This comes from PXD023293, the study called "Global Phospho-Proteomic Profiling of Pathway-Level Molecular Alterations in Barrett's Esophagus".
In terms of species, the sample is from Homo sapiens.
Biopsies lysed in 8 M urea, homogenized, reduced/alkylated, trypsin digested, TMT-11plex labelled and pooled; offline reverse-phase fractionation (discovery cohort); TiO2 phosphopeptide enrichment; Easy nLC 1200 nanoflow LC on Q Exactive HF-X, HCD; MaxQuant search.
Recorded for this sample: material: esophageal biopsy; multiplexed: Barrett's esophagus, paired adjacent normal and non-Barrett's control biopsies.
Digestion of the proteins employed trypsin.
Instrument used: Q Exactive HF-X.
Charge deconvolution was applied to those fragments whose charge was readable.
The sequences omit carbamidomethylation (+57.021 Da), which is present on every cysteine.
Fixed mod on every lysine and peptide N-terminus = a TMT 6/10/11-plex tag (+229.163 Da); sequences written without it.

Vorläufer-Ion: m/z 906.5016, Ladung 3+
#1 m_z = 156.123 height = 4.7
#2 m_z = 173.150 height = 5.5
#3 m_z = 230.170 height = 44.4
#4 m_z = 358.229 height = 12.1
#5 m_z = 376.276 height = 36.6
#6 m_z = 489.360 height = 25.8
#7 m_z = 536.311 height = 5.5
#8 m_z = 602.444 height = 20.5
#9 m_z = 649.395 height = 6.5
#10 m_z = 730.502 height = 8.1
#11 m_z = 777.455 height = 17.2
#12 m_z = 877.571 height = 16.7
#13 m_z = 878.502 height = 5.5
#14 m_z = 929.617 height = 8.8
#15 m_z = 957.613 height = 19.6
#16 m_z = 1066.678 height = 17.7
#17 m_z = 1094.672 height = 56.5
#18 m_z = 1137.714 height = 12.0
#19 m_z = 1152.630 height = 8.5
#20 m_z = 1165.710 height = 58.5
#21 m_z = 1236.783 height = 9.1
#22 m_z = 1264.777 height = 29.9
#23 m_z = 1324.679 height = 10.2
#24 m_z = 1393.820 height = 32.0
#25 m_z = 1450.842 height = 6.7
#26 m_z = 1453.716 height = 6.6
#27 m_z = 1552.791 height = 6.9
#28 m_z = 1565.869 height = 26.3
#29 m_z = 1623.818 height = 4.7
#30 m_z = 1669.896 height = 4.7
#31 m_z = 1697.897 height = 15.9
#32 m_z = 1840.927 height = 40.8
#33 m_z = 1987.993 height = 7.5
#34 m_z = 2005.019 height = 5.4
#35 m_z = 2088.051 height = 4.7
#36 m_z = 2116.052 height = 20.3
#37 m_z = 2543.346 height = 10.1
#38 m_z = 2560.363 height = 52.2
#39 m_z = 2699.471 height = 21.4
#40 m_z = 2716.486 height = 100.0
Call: QLKEHAVEGDCDFQLLK
Confidence: confident
Modified residues: only the fixed ones; Elemental formula: C112[13C]12H200N27[15N]3O35S; Monoisotopic mass: 2716.4827 Da; Explained intensity: 68%; Bond coverage: 13 of 16; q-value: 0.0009; Protein match: Alpha-2-HS-glycoprotein (AHSG, P02765); Species: Homo sapiens; Precursor neutral mass: 2716.483 Da
Labelled peaks:
#1 m_z = 156.123 height = 4.7 id = unknown
#2 m_z = 173.150 height = 5.5 id = unknown
#3 m_z = 230.170 height = 44.4 id = tag ion
#4 m_z = 358.229 height = 12.1 id = b1
#5 m_z = 376.276 height = 36.6 id = y1
#6 m_z = 489.360 height = 25.8 id = y2
#7 m_z = 536.311 height = 5.5 id = unknown
#8 m_z = 602.444 height = 20.5 id = y3
#9 m_z = 649.395 height = 6.5 id = unknown
#10 m_z = 730.502 height = 8.1 id = y4
#11 m_z = 777.455 height = 17.2 id = unknown
#12 m_z = 877.571 height = 16.7 id = y5
#13 m_z = 878.502 height = 5.5 id = unknown
#14 m_z = 929.617 height = 8.8 id = a4
#15 m_z = 957.613 height = 19.6 id = b4
#16 m_z = 1066.678 height = 17.7 id = a5
#17 m_z = 1094.672 height = 56.5 id = b5
#18 m_z = 1137.714 height = 12.0 id = a6
#19 m_z = 1152.630 height = 8.5 id = y7
#20 m_z = 1165.710 height = 58.5 id = b6
#21 m_z = 1236.783 height = 9.1 id = a7
#22 m_z = 1264.777 height = 29.9 id = b7
#23 m_z = 1324.679 height = 10.2 id = y9
#24 m_z = 1393.820 height = 32.0 id = b8
#25 m_z = 1450.842 height = 6.7 id = b9
#26 m_z = 1453.716 height = 6.6 id = y10
#27 m_z = 1552.791 height = 6.9 id = y11
#28 m_z = 1565.869 height = 26.3 id = b10
#29 m_z = 1623.818 height = 4.7 id = y12
#30 m_z = 1669.896 height = 4.7 id = unknown
#31 m_z = 1697.897 height = 15.9 id = unknown
#32 m_z = 1840.927 height = 40.8 id = b12
#33 m_z = 1987.993 height = 7.5 id = b13
#34 m_z = 2005.019 height = 5.4 id = unknown
#35 m_z = 2088.051 height = 4.7 id = a14
#36 m_z = 2116.052 height = 20.3 id = b14
#37 m_z = 2543.346 height = 10.1 id = unknown
#38 m_z = 2560.363 height = 52.2 id = unknown
#39 m_z = 2699.471 height = 21.4 id = unknown
#40 m_z = 2716.486 height = 100.0 id = unknown